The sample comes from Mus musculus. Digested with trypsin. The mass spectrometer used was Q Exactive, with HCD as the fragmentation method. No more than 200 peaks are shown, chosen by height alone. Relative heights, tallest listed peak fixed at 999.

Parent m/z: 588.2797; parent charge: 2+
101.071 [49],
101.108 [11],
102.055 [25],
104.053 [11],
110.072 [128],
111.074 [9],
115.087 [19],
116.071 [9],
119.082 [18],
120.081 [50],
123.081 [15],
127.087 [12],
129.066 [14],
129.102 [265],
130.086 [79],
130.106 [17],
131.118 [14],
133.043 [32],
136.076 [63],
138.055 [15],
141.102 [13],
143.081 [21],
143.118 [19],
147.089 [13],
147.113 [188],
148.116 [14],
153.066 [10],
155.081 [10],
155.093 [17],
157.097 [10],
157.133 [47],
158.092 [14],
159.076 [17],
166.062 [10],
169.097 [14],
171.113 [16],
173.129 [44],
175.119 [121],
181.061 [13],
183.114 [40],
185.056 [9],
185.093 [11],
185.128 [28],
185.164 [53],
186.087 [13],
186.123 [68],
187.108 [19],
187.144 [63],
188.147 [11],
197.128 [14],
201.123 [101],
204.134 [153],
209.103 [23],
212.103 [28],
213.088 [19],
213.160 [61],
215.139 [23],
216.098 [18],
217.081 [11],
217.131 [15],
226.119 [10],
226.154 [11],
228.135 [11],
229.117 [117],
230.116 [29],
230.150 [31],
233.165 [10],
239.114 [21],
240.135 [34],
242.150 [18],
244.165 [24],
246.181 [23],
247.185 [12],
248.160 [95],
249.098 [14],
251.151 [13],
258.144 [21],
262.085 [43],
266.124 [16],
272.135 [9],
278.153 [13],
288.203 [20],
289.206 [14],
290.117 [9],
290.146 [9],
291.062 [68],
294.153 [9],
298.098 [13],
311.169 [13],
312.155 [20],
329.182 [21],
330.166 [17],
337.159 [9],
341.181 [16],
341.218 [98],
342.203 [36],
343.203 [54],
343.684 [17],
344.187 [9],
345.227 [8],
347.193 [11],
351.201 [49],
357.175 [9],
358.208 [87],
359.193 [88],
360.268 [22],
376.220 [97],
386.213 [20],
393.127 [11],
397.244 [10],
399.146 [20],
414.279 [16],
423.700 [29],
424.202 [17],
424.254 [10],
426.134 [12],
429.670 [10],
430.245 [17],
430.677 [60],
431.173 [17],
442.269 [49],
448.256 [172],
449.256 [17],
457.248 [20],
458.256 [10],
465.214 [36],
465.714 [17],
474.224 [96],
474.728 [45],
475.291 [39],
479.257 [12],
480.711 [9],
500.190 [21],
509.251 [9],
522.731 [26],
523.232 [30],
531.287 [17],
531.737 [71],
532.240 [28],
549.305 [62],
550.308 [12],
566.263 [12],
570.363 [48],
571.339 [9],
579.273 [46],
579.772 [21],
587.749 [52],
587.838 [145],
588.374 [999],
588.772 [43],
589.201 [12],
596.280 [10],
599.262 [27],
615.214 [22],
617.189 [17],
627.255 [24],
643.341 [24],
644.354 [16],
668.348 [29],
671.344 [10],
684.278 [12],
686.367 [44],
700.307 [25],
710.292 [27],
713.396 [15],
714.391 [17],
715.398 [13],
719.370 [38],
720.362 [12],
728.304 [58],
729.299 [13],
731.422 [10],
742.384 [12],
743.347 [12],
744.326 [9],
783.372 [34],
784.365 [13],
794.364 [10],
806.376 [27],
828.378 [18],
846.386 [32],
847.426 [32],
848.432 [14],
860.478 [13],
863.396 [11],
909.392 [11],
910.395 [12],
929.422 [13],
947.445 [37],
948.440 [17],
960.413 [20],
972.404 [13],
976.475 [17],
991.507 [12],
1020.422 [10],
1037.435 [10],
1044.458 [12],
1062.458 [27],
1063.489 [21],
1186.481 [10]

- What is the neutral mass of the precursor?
  Take the m/z, subtract 1.00728, multiply what remains by 2, and you get 1174.545 Da.

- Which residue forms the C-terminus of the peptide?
  Lysine (K).

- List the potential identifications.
  LDTC(cam)HTPFGK - secure, 99%

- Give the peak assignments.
  101.108 → imm(K)
110.072 → imm(H)
111.074 → imm(H) iso1
120.081 → imm(F)
129.102 → y1-H2O
130.086 → y1-NH3
130.106 → y1-H2O iso1
133.043 → imm(C(cam))
147.113 → y1
148.116 → y1 iso1
186.123 → y2-H2O
187.108 → y2-NH3
201.123 → a2
204.134 → y2
229.117 → b2
312.155 → b3-H2O
330.166 → b3
343.684 → y6++
344.187 → y6++ iso1
351.201 → y3
399.146 → int TC(cam)H
423.700 → y7++
424.202 → y7++ iso1
430.245 → y4-H2O
448.256 → y4
449.256 → y4 iso1
465.214 → y8-H2O++
465.714 → y8-H2O++ iso1
474.224 → y8++
474.728 → y8++ iso1
500.190 → int TC(cam)HT
522.731 → y9-H2O++
523.232 → y9-H2O++ iso1
531.287 → y5-H2O
531.737 → y9++
532.240 → y9++ iso1
549.305 → y5
550.308 → y5 iso1
579.273 → precursor-H2O++
579.772 → precursor-H2O++ iso1
599.262 → a5
627.255 → b5
668.348 → y6-H2O
686.367 → y6
700.307 → a6
710.292 → b6-H2O
728.304 → b6
828.378 → y7-H2O
846.386 → y7
929.422 → y8-H2O
947.445 → y8
1044.458 → y9-H2O
1062.458 → y9

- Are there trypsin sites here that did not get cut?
  No missed cleavages.